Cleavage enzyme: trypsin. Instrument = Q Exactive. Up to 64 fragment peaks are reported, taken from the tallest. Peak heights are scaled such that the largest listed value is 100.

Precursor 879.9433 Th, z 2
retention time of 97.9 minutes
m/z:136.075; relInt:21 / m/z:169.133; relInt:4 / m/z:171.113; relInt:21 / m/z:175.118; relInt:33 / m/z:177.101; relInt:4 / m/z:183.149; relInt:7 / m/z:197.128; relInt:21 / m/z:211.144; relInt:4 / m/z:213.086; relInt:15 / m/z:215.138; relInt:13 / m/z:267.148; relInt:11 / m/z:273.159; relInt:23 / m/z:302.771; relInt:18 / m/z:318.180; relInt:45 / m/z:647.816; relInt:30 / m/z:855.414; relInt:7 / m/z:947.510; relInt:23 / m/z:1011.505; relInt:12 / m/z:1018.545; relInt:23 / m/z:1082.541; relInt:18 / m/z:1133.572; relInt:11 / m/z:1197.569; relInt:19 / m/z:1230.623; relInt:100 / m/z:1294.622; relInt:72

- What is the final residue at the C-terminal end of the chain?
  Arginine [R].

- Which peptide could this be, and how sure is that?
  IGFFPDAGVM[Oxidation]YWLAR
How sure: 98%

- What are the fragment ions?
    136.075 immonium Y
  171.113 b2
  175.118 y1
  213.086 internal-PD
  318.180 b3
  647.816 y11^2
  855.414 y6
  947.510 y8-64
  1011.505 y8
  1018.545 y9-64
  1082.541 y9
  1133.572 y10-64
  1197.569 y10
  1230.623 y11-64
  1294.622 y11

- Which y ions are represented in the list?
  y1, y6, y8, y9, y10 and y11.